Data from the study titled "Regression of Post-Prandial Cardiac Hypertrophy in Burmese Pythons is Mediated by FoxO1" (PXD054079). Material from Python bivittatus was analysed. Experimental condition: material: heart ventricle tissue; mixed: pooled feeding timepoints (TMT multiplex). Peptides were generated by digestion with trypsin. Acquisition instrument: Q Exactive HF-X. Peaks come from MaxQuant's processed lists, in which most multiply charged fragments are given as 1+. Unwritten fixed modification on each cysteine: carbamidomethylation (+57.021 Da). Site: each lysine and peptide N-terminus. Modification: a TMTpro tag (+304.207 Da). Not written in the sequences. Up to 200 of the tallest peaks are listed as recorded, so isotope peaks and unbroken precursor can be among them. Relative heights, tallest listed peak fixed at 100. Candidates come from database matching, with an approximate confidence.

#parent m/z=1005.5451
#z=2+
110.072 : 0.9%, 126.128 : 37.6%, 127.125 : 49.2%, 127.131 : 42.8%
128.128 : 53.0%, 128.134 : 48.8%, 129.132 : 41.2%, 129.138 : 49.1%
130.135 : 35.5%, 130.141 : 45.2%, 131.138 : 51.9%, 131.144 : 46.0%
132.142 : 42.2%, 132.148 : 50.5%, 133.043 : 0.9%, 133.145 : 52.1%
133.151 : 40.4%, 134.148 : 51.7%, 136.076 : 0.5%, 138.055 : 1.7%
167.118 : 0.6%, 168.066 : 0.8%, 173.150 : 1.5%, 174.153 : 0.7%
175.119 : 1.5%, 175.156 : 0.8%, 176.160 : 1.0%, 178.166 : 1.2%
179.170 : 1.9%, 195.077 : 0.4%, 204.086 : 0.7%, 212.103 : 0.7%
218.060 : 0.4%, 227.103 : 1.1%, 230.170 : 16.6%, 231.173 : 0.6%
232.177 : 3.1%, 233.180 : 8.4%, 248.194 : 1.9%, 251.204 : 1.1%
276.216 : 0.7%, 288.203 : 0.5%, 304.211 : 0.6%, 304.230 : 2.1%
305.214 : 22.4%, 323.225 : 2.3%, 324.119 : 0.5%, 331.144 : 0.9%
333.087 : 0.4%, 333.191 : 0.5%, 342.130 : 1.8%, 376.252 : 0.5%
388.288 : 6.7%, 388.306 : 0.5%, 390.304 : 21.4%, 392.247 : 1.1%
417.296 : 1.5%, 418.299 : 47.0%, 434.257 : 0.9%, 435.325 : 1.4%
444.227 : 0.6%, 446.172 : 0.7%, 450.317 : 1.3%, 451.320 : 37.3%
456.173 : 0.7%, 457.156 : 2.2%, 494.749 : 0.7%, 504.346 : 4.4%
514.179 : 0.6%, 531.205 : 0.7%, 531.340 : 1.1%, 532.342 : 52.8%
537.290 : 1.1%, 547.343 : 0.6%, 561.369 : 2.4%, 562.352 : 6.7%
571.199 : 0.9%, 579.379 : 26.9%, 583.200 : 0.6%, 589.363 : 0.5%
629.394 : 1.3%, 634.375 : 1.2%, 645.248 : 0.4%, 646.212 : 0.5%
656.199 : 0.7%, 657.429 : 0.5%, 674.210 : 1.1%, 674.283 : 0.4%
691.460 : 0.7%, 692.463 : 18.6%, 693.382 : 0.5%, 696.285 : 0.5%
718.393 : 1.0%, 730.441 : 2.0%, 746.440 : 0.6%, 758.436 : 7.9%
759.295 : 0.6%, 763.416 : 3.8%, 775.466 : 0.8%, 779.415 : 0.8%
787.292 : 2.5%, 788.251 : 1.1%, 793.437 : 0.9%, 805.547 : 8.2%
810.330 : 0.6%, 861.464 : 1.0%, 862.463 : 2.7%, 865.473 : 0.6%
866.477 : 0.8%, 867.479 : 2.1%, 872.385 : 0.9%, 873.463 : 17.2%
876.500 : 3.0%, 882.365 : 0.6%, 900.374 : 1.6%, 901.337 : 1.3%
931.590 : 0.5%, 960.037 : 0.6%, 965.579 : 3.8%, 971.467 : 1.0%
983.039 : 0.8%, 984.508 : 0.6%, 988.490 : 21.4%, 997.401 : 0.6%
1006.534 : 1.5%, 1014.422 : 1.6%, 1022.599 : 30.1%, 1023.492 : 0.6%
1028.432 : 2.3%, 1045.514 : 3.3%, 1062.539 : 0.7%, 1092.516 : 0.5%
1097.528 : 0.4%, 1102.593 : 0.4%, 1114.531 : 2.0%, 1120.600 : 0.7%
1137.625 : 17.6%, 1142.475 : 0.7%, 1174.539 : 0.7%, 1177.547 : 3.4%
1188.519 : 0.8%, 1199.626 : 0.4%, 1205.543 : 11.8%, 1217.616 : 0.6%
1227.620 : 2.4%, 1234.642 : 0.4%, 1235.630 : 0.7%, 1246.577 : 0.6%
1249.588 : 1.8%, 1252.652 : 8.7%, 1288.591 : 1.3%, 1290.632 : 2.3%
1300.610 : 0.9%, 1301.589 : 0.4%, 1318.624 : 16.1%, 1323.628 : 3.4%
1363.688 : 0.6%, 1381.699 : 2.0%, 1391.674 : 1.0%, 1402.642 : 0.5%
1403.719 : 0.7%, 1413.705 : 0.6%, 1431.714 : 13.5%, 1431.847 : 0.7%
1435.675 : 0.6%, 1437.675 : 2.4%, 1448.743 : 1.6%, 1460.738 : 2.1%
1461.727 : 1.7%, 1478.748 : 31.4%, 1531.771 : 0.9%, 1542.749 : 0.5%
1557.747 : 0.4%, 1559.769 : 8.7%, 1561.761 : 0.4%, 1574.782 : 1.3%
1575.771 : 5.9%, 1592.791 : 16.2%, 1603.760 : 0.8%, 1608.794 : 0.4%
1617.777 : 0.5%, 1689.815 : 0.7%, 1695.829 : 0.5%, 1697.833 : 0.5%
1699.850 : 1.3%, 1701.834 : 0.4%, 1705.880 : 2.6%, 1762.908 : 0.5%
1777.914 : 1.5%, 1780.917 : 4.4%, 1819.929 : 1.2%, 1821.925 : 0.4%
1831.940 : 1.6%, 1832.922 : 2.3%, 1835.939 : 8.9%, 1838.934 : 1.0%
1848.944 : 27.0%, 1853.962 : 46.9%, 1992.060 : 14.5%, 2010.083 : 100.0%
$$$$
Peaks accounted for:
ion	m/z
y1 +K	451.320
y2 +Q	579.379
y3 +L	692.463
y4 +L	805.547
y5 +C	965.579
y6 +G	1022.599
y7 +D	1137.625
y8 +D	1252.652
y9 +E	1381.699
y10 +P	1478.748
y11 +N	1592.791
b1 +I	418.299
b2 +N	532.342
b3 +P	629.394
b4 +E	758.436
b5 +D	873.463
b6 +D	988.490
b7 +G	1045.514
b8 +C	1205.543
b9 +L	1318.624
b10 +L	1431.714
b11 +Q	1559.769
y2-H2O	561.369
y2-NH3	562.352
y7-NH3	1120.600
y8-H2O	1234.642
y8-NH3	1235.630
y9-H2O	1363.688
y10-H2O	1460.738
y11-H2O	1574.782
y11-NH3	1575.771
b6-NH3	971.467
b8-NH3	1188.519
b9-H2O	1300.610
b9-NH3	1301.589
b10-H2O	1413.705
b11-NH3	1542.749
a1	390.304
a2	504.346
a4	730.441
a8	1177.547
a9	1290.632
a10	1403.719
a11	1531.771
p	2010.083
internal NP	212.103
internal GC	218.060
internal PE	227.103
internal PED-H2O	324.119
internal GCL	331.144
internal DGC	333.087
internal PED	342.130
internal GCLL	444.227
internal DGCL	446.172
internal NPED	456.173
internal PEDD	457.156
internal PEDDG	514.179
internal PEDDGC	674.210
C(cam) immonium	133.043
whole tag	305.214
reporter ion	126.128
reporter ion	127.125
reporter ion	127.131
reporter ion	128.128
reporter ion	128.134
reporter ion	129.132
reporter ion	129.138
reporter ion	130.135
reporter ion	130.141
reporter ion	131.138
reporter ion	131.144
reporter ion	132.142
reporter ion	132.148
reporter ion	133.145
reporter ion	133.151
reporter ion	134.148
Candidates:
1. INPEDDGCLLQK | 99%
PTMs: only the fixed ones
Molecular formula: C74[13C]14H146N18[15N]4O28S
Precursor mass error: +0.4 ppm
Bond coverage: 11 of 11
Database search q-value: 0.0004